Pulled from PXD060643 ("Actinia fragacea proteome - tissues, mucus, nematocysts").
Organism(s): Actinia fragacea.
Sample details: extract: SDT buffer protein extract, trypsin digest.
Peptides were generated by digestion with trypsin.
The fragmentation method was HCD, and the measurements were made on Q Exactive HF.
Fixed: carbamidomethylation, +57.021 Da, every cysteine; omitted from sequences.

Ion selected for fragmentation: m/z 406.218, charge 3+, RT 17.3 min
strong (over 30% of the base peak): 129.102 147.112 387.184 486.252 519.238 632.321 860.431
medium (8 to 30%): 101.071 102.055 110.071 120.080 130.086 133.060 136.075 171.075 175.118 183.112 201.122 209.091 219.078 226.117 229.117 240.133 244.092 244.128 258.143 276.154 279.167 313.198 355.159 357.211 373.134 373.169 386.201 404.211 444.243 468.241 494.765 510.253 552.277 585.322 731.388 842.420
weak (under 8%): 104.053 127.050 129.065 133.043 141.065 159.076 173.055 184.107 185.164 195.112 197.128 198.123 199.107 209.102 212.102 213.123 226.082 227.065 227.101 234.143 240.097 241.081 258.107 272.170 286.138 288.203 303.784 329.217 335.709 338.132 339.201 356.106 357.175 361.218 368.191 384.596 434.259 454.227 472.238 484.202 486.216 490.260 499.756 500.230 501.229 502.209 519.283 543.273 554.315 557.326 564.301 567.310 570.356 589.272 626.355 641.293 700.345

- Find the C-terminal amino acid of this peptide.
  The residue is lysine (K).

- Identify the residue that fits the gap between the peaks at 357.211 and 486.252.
  Delta = 129.041; match: glutamate (E) (residue mass 129.043).

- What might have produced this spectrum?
  LDKEVLDQEK (99%)

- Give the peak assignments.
  101.071 imm(Q) | 102.055 imm(E) | 129.102 y1-H2O | 130.086 y1-NH3 | 147.112 y1 | 201.122 a2 | 229.117 b2 | 240.097 int(QE-H2O) | 244.092 int(DQ) | 244.128 int(DK) | 258.107 int(QE) | 258.143 y2-H2O | 276.154 y2 | 329.217 a3 | 339.201 b3-H2O | 355.159 int(DKE-H2O) | 357.175 int(LDQ) | 357.211 b3 | 373.134 int(DQE) | 373.169 int(DKE) | 386.201 y3-H2O | 387.184 y3-NH3 | 404.211 y3 | 468.241 b4-H2O | 472.238 int(DKEV) | 486.216 int(LDQE) | 486.252 b4 | 494.765 y8++ | 501.229 y4-H2O | 502.209 y4-NH3 | 519.238 y4 | 543.273 y9-H2O++ | 552.277 y9++ | 557.326 a5 | 567.310 b5-H2O | 585.322 b5 | 632.321 y5 | 731.388 y6 | 842.420 y7-H2O | 860.431 y7

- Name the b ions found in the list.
  b2, b3, b4 and b5.